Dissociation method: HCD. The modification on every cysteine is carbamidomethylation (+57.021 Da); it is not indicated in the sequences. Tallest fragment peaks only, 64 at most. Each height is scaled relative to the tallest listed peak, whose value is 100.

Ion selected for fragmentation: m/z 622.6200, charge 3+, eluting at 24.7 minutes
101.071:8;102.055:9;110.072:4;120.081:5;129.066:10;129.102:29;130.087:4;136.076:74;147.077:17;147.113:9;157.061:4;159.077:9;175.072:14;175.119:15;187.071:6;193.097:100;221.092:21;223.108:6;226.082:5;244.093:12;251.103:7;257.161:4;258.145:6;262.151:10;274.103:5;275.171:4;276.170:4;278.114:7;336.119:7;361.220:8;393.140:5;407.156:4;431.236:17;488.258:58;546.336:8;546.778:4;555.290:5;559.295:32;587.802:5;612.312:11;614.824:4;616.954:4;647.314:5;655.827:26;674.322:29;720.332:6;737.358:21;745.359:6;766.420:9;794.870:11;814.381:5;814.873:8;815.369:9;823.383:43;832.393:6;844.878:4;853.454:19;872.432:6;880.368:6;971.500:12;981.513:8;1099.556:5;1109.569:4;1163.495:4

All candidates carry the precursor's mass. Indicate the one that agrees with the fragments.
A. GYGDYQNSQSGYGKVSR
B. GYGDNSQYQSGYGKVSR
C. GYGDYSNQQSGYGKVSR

It is C, GYGDYSNQQSGYGKVSR. Match counts for b and y ions: 14 for A, 13 for B and 17 for C.

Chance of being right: 99%
Labelled peaks: 101.071 [imm Q], 136.076 [imm Y], 175.119 [y1], 193.097 [a2], 221.092 [b2], 223.108 [internal YS-CO], 251.103 [internal YS], 262.151 [y2], 278.114 [b3], 336.119 [internal YGD], 361.220 [y3], 393.140 [b4], 546.336 [y5], 546.778 [y10-NH3++], 555.290 [y10++], 612.312 [y11++], 647.314 [y12-NH3++], 655.827 [y12++], 737.358 [y13++], 766.420 [y7], 794.870 [y14++], 814.381 [y15-H2O++], 814.873 [y15-NH3++], 815.369 [y15-NH3++ isotope], 823.383 [y15++], 853.454 [y8], 981.513 [y9], 1109.569 [y10]
Probable co-eluting peptide: SSSYFKDSESADAGGAQR/3 at m/z 621.61, with 175.072 [b2], 431.236 [y4], 488.258 [y5], 559.295 [y6], 674.322 [y7], 745.359 [y8], 832.393 [y9], 1163.495 [y12]